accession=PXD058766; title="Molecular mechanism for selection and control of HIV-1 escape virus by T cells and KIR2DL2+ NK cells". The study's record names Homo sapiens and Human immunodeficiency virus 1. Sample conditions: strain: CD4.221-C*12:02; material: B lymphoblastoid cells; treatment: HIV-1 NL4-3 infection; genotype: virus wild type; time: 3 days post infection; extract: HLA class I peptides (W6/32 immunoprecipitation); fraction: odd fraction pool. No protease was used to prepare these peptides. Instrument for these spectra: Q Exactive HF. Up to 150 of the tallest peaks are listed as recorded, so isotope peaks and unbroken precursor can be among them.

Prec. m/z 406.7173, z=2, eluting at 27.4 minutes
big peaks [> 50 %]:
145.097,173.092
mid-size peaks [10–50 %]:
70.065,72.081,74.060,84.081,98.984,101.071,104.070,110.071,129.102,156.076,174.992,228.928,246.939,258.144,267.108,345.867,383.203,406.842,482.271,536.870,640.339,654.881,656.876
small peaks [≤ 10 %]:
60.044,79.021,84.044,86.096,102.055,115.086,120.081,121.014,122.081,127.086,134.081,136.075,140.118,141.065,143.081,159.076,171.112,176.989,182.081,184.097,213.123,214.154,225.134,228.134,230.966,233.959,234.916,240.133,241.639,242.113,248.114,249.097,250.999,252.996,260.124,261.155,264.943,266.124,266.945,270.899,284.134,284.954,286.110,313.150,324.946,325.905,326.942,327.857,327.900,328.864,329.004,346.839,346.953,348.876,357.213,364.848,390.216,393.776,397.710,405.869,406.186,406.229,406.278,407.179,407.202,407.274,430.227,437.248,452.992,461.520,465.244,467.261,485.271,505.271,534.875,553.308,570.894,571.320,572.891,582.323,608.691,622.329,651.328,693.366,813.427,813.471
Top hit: TASAVVQH 0.99
Modifications: none
Monoisotopic mass: 811.4188 Da
Explained intensity: 43%
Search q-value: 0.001
Protein: Splicing factor 3B subunit 1 (SF3B1, O75533)
Location: 1187-1194
Stretches of unproven order: T1-A2
Peak annotations: 60.044 [Imm-S], 72.081 [Imm-V], 74.060 [a1], 84.044 [Imm-Q-NH3], 101.071 [Imm-Q], 110.071 [Imm-H], 145.097 [a2], 156.076 [y1], 173.092 [b2], 240.133 [internal-SAV-H2O], 241.639 [y4++], 242.113 [b3-H2O], 258.144 [internal-SAV], 260.124 [b3], 266.124 [y2-H2O], 267.108 [y2-NH3], 284.134 [y2], 313.150 [b4-H2O], 357.213 [internal-SAVV], 383.203 [y3], 397.710 [prec-H2O++], 430.227 [b5], 465.244 [y4-NH3], 482.271 [y4], 553.308 [y5], 622.329 [y6-H2O], 640.339 [y6], 693.366 [y7-H2O]